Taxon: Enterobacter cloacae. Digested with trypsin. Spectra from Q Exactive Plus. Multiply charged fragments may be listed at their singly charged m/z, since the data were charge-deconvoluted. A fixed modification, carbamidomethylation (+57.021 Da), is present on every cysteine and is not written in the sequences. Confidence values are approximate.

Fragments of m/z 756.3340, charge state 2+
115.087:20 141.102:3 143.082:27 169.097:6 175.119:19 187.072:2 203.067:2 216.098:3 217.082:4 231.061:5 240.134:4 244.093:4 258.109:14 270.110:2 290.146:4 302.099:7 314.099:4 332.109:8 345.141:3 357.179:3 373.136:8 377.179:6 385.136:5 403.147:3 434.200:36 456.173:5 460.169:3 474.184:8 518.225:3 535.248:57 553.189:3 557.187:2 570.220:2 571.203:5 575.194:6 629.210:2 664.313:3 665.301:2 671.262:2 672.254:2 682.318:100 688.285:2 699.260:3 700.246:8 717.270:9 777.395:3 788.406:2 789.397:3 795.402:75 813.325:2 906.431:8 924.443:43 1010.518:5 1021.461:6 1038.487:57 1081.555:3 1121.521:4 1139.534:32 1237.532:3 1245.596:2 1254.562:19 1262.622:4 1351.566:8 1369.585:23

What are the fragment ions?
175.119 (y1 +R), 290.146 (y2 +D), 377.179 (y3 +S), 434.200 (y4 +G), 535.248 (y5 +T), 682.318 (y6 +F), 795.402 (y7 +L), 924.443 (y8 +E), 1038.487 (y9 +N), 1139.534 (y10 +T), 1254.562 (y11 +D), 1369.585 (y12 +D), 143.082 (b2 +AA), 258.109 (b3 +D), 373.136 (b4 +D), 474.184 (b5 +T), 717.270 (b7 +NE), 518.225 (y5-NH3), 777.395 (y7-H2O), 906.431 (y8-H2O), 1021.461 (y9-NH3), 1121.521 (y10-H2O), 1237.532 (y11-NH3), 1351.566 (y12-H2O), 456.173 (b5-H2O), 570.220 (b6-H2O), 571.203 (b6-NH3), 699.260 (b7-H2O), 700.246 (b7-NH3), 813.325 (b8-NH3), 115.087 (a2), 345.141 (a4), 187.072 (internal AD), 203.067 (internal SD), 216.098 (internal TN), 217.082 (internal DT), 231.061 (internal DD), 244.093 (internal NE), 302.099 (internal ADD), 314.099 (internal DDT-H2O), 332.109 (internal DDT), 357.179 (internal NEL), 403.147 (internal ADDT), 460.169 (internal DTNE)

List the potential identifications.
{"AADDTNELFTGSDR": "very high, 99%"}

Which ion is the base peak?
The peak at m/z 682.318 belongs to y6, i.e. the last 6 residues (FTGSDR), charge 1+.